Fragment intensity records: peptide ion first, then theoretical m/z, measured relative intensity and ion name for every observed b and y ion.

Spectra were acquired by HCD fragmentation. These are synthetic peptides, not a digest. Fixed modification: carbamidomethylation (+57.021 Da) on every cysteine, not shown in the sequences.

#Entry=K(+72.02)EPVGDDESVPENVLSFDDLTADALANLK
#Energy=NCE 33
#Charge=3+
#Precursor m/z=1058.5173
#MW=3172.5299
147.113   36 "y1"
260.197   23 "y2"
330.166   26 "b2"
374.240   16 "y3"
744.425   17 "y7"
815.462   19 "y8"
916.510   41 "y9"
1128.505   100 "b10"
1129.521   41 "b20(2+)"
1259.648   23 "y12"
1406.716   35 "y13"
1493.748   35 "y14"
1606.832   19 "y15"

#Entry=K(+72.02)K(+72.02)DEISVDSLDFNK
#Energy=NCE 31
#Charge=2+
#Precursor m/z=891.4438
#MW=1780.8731
147.113   34 "y1"
261.156   49 "y2"
401.239   100 "b2"
408.224   38 "y3"
516.266   77 "b3"
523.251   52 "y4"
573.780   3 "b9(2+)"
636.335   10 "y5"
645.309   65 "b4"
691.328   1 "y12(2+)"
723.367   37 "y6"
758.393   14 "b5"
791.386   6 "y13(2+)"
818.391   2 "b13(2+)"
838.394   45 "y7"
845.425   8 "b6"
937.463   18 "y8"
944.494   8 "b7"
1024.495   99 "y9"
1059.520   8 "b8"
1137.579   39 "y10"
1146.552   3 "b9"
1266.621   17 "y11"
1374.663   1 "b11"
1381.648   94 "y12"
1581.764   17 "y13"
1635.775   1 "b13"

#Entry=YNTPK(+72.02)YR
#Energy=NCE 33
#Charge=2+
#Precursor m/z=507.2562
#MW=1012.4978
175.119   10 "y1"
278.114   33 "b2"
318.179   24 "y4(2+)"
338.182   10 "y2"
368.703   3 "y5(2+)"
379.161   5 "b3"
538.298   14 "y3"
635.351   100 "y4"
736.399   40 "y5"
850.442   21 "y6"

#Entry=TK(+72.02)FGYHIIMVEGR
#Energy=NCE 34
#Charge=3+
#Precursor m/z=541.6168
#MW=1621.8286
175.119   23 "y1"
181.095   2 "y3(2+)"
232.140   26 "y2"
302.171   26 "b2"
361.183   8 "y3"
403.695   19 "b6(2+)"
449.239   4 "b3"
460.251   19 "y4"
477.763   16 "y8(2+)"
506.261   3 "b4"
587.805   8 "y10(2+)"
591.292   63 "y5"
661.340   30 "y11(2+)"
669.324   7 "b5"
704.376   100 "y6"
761.398   6 "y12(2+)"
806.383   13 "b6"
817.460   58 "y7"
954.519   15 "y8"
1174.604   5 "y10"

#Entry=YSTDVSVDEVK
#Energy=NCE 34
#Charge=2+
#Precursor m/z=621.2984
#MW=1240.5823
147.113   21 "y1"
246.181   24 "y2"
251.103   34 "b2"
375.224   14 "y3"
467.177   10 "b4"
490.251   37 "y4"
589.319   28 "y5"
676.351   100 "y6"
775.420   58 "y7"
890.447   49 "y8"
991.494   68 "y9"
1078.526   53 "y10"

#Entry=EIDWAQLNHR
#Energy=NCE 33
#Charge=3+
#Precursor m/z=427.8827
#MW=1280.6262
156.593   2 "y2(2+)"
175.119   44 "y1"
213.614   2 "y3(2+)"
243.134   12 "b2"
270.156   4 "y4(2+)"
312.178   24 "y2"
334.185   7 "y5(2+)"
369.704   38 "y6(2+)"
426.221   51 "y3"
462.744   6 "y7(2+)"
520.257   7 "y8(2+)"
539.305   94 "y4"
667.363   60 "y5"
738.401   100 "y6"
1039.507   2 "y8"

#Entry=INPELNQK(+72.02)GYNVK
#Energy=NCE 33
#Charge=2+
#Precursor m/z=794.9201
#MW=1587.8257
147.113   36 "y1"
228.134   51 "b2"
246.181   20 "y2"
325.187   5 "b3"
360.224   28 "y3"
454.230   26 "b4"
454.745   3 "y7(2+)"
511.767   4 "y8(2+)"
523.287   18 "y4"
568.309   4 "y9(2+)"
580.309   68 "y5"
681.357   100 "b6"
780.425   52 "y6"
908.484   28 "y7"
1022.527   88 "y8"
1135.611   85 "y9"
1264.653   31 "y10"
1361.706   92 "y11"

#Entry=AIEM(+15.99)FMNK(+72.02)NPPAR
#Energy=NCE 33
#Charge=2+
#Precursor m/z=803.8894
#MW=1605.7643
175.119   68 "y1"
185.128   49 "b2"
246.156   9 "y2"
314.171   29 "b3"
343.209   12 "y3"
440.262   100 "y4"
554.305   21 "y5"
868.464   12 "y7"
1146.572   7 "y9"

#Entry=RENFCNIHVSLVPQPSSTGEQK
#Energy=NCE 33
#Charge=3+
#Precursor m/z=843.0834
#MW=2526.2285
147.113   7 "y1"
275.171   6 "y2"
411.172   3 "b6(2+)"
461.235   7 "y4"
467.714   3 "b7(2+)"
529.759   3 "y10(2+)"
536.243   81 "b8(2+)"
547.262   3 "b4"
562.283   7 "y5"
585.777   34 "b9(2+)"
629.293   65 "b10(2+)"
649.315   7 "y6"
685.835   22 "b11(2+)"
707.293   3 "b5"
735.370   13 "b12(2+)"
821.336   16 "b6"
833.400   71 "y8"
847.925   4 "b14(2+)"
934.420   45 "b7"
961.458   2 "y9"
1058.511   100 "y10"
1071.479   5 "b8"
1157.580   11 "y11"
1270.664   3 "y12"
1357.696   10 "y13"
1370.663   3 "b11"
1456.764   4 "y14"
1469.732   12 "b12"

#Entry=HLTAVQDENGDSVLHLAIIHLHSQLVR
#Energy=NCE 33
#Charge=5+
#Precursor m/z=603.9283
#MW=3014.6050
175.119   51 "y1"
251.150   80 "b2"
261.655   8 "b5(2+)"
352.198   12 "b3"
370.214   16 "y6(2+)"
423.235   100 "b4"
495.286   29 "y8(2+)"
512.976   18 "y13(3+)"
522.303   91 "b5"
550.670   9 "y14(3+)"
602.362   31 "y5"
608.370   14 "y10(2+)"
612.704   20 "y16(3+)"
643.888   29 "y11(2+)"
650.362   17 "b6"
670.053   34 "y18(3+)"
700.430   41 "y12(2+)"
708.068   25 "y19(3+)"
739.421   50 "y6"
765.389   30 "b7"
768.960   56 "y13(2+)"
825.502   39 "y14(2+)"
852.505   29 "y7"
875.036   9 "y15(2+)"
894.432   11 "b8"
989.564   36 "y8"
1004.576   19 "y18(2+)"
1102.648   23 "y9"
1286.769   11 "y11"
1399.853   9 "y12"